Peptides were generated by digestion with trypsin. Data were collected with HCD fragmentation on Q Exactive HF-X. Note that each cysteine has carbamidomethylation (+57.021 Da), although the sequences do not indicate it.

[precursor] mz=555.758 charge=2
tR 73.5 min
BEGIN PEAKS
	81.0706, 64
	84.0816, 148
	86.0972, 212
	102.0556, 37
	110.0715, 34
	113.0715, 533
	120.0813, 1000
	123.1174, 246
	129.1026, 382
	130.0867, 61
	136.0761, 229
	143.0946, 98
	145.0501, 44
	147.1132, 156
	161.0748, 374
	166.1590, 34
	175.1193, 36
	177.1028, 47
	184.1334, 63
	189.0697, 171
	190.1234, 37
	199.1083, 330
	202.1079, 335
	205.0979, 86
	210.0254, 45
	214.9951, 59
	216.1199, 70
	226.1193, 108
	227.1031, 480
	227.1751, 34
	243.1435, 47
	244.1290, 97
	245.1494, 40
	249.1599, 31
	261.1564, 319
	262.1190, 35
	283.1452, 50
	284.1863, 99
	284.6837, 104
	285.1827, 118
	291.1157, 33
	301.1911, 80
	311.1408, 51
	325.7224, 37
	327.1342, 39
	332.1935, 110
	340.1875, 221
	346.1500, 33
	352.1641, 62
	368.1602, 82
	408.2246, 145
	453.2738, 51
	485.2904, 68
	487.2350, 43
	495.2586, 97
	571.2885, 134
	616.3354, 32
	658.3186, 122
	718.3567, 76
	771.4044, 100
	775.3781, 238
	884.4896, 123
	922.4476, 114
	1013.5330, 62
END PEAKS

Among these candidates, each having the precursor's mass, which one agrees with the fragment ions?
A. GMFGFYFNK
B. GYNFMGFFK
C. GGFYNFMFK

Selected: A, GMFGFYFNK. Per candidate, the matched b and y ions number 8 for A, 1 for B and 2 for C.

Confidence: almost certain
Identified fragments: immonium F 120.08 | y1-18 129.10 | a2 161.07 | y2 261.16 | y6 775.38 | immonium Y 136.08 | b2 189.07 | y1 147.11 | immonium K-17 84.08 | y3 408.22 | y4 571.29 | y7 922.45 | y2-17 244.13 | int GFY 368.16 | y5 718.36 | int FGF 352.16 | y1-17 130.09 | y2-18 243.14